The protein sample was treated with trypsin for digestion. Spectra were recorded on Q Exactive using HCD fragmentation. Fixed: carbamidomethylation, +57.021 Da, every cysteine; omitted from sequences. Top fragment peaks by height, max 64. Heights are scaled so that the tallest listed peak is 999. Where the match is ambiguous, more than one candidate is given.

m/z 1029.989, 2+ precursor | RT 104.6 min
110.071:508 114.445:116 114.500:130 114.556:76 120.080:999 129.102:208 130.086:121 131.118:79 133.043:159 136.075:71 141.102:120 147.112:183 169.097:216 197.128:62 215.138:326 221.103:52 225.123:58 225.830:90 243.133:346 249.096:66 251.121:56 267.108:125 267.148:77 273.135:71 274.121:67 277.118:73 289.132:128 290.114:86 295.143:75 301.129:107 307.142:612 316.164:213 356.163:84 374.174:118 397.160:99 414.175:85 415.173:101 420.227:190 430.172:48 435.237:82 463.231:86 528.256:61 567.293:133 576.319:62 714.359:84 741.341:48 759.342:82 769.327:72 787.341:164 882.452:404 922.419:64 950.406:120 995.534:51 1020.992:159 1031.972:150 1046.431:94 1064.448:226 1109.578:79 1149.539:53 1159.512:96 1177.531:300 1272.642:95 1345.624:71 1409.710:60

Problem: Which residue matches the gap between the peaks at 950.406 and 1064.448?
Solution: The peaks are 114.042 apart, matching asparagine (N) with residue mass 114.043.

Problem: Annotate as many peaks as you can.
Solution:
147.11  y1+ +K
307.14  y2+ +C
420.23  y3+ +L
567.29  y4+ +F
714.36  y5+ +F
882.45  y7+ +PA
995.53  y8+ +I
1109.58  y9+ +N
1272.64  y10+ +Y
1409.71  y11+ +H
243.13  b2+ +EL
374.17  b3+ +M
787.34  b6+ +FEH
950.41  b7+ +Y
1064.45  b8+ +N
1177.53  b9+ +I
1345.62  b11+ +PA
129.10  y1-H2O+
130.09  y1-NH3+
289.13  y2-H2O+
290.11  y2-NH3+
225.12  b2-H2O+
356.16  b3-H2O+
769.33  b6-H2O+
1046.43  b8-H2O+
1159.51  b9-H2O+
215.14  a2+
1149.54  a9+
1020.99  prec-H2O++
141.10  int PA-CO
169.10  int PA
249.10  int EH-H2O
267.11  int EH
267.15  int FF-CO
273.14  int HY-CO
274.12  int LC
277.12  int FE
295.14  int FF
301.13  int HY
316.16  int PAF
414.18  int FEH
415.17  int HYN
430.17  int EHY
463.23  int PAFF
528.26  int HYNI
576.32  int PAFFL
110.07  Imm-H
120.08  Imm-F
133.04  Imm-C(cam)
136.08  Imm-Y

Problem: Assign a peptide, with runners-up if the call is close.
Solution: ELMFEHYNIPAFFLCK
Certainty: 99%

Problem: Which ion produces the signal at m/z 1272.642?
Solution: The peak at m/z 1272.642 is assigned to y10+, which represents the last 10 residues (YNIPAFFLCK), charge 1+.

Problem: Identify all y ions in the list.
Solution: y1, y2, y3, y4, y5, y7, y8, y9, y10 and y11.

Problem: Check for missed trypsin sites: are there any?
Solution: No missed cleavages.